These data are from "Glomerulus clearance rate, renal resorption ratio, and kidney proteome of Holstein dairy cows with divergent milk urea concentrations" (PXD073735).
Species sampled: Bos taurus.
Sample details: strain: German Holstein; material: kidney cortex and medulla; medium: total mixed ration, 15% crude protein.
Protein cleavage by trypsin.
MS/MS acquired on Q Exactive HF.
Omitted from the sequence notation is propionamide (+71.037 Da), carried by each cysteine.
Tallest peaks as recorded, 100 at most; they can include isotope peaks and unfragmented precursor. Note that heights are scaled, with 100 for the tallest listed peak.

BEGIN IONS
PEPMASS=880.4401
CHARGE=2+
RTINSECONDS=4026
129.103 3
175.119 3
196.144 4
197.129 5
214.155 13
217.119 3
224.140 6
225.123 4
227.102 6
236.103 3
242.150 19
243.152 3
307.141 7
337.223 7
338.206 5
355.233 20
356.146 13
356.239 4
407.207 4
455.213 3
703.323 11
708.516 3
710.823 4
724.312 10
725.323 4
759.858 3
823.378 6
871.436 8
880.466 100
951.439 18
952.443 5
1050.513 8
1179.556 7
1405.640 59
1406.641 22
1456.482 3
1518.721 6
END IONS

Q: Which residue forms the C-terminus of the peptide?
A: R, that is, arginine.

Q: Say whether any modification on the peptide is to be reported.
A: No.

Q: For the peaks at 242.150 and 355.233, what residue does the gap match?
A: The gap comes to 113.083. The residue that fits is leucine or isoleucine (L/I), residue mass 113.084.

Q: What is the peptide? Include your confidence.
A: QLLPEEVGAVGMETMR (confidence 99%)

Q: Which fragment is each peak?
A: 175.12 y1, 407.21 y3, 724.31 y6, 823.38 y7, 951.44 y9, 1050.51 y10, 1179.56 y11, 1405.64 y13, 703.32 y13 2+, 1518.72 y14, 242.15 b2, 355.23 b3, 224.14 b2-H2O, 225.12 b2-NH3, 337.22 b3-H2O, 338.21 b3-NH3, 214.16 a2, 871.44 precursor-H2O 2+, 227.10 internal-PE, 356.15 internal-PEE, 455.21 internal-PEEV, 243.15 b2 M+1, 356.24 b3 M+1, 952.44 y9 M+1, 1406.64 y13 M+1

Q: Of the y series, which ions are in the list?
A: y1, y3, y6, y7, y9, y10, y11, y13 and y14.

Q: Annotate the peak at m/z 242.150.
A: m/z 242.150 is b2: the first 2 residues (QL), charge 1+.

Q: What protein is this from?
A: Probable D-lactate dehydrogenase, mitochondrial (LDHD, A0AAA9SMC1), residues 477 to 492.

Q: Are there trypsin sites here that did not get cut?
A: Zero missed sites.